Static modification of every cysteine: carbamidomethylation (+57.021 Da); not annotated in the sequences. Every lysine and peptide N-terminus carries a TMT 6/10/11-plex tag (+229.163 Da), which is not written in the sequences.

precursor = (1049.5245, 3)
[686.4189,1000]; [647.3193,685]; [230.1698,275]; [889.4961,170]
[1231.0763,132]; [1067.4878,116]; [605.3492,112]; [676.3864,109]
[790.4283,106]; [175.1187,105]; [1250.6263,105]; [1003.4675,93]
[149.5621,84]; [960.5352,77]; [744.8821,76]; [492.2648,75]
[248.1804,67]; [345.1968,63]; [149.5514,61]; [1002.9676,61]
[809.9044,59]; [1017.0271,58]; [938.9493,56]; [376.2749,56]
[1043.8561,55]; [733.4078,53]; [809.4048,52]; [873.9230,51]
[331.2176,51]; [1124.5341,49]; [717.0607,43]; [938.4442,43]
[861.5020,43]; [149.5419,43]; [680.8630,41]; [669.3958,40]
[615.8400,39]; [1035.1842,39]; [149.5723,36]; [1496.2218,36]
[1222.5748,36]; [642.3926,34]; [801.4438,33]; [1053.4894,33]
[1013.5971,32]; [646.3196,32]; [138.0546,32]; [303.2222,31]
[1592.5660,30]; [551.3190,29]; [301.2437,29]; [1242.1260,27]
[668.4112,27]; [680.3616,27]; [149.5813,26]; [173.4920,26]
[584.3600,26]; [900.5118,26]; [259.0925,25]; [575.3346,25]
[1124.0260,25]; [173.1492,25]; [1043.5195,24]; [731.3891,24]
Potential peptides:
1. TGSGDPKEEEEEEEELVDPLTTVR (99%)
Modifications: only the fixed ones; Calculated mass: 3145.5556 Da; Share of listed intensity explained: 68%; Cleavages seen: 15 of 23; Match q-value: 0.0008; Protein's organism: Sus scrofa; Measured neutral mass: 3145.552 Da; Residues whose order the peaks leave open: G2-D5, P6-K7, P19-V23
Labelled peaks:
[686.4189,1000] y6; [647.3193,685] b5; [230.1698,275] whole tag; [889.4961,170] unknown
[1231.0763,132] b18^2; [1067.4878,116] b15^2; [605.3492,112] unknown; [676.3864,109] unknown
[790.4283,106] unknown; [175.1187,105] y1; [1250.6263,105] y19^2; [1003.4675,93] b14^2 iso1
[149.5621,84] unknown; [960.5352,77] unknown; [744.8821,76] b10^2; [492.2648,75] unknown
[248.1804,67] unknown; [345.1968,63] unknown; [149.5514,61] unknown; [1002.9676,61] b14^2
[809.9044,59] b11^2 iso1; [1017.0271,58] unknown; [938.9493,56] b13^2 iso1; [376.2749,56] unknown
[1043.8561,55] parent-NH3^3; [733.4078,53] unknown; [809.4048,52] b11^2; [873.9230,51] b12^2
[331.2176,51] b1; [1124.5341,49] b16^2 iso1; [717.0607,43] unknown; [938.4442,43] b13^2
[861.5020,43] unknown; [149.5419,43] unknown; [680.8630,41] b9^2 iso1; [669.3958,40] y6-NH3
[615.8400,39] b8^2; [1035.1842,39] unknown; [149.5723,36] unknown; [1496.2218,36] unknown
[1222.5748,36] b18-NH3^2; [642.3926,34] unknown; [801.4438,33] y7; [1053.4894,33] unknown
[1013.5971,32] y9; [646.3196,32] unknown; [138.0546,32] unknown; [303.2222,31] a1
[1592.5660,30] unknown; [551.3190,29] b7^2; [301.2437,29] unknown; [1242.1260,27] unknown
[668.4112,27] y6-H2O; [680.3616,27] b9^2; [149.5813,26] unknown; [173.4920,26] unknown
[584.3600,26] PKE internal; [900.5118,26] y8; [259.0925,25] EE internal; [575.3346,25] unknown
[1124.0260,25] b16^2; [173.1492,25] unknown; [1043.5195,24] parent-H2O^3; [731.3891,24] unknown

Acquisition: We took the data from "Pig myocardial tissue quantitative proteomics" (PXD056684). Sample species: Sus scrofa domesticus. Sample conditions: strain: Large White; material: myocardial tissue. Enzyme: trypsin. Spectra from Orbitrap Fusion, fragmentation method HCD.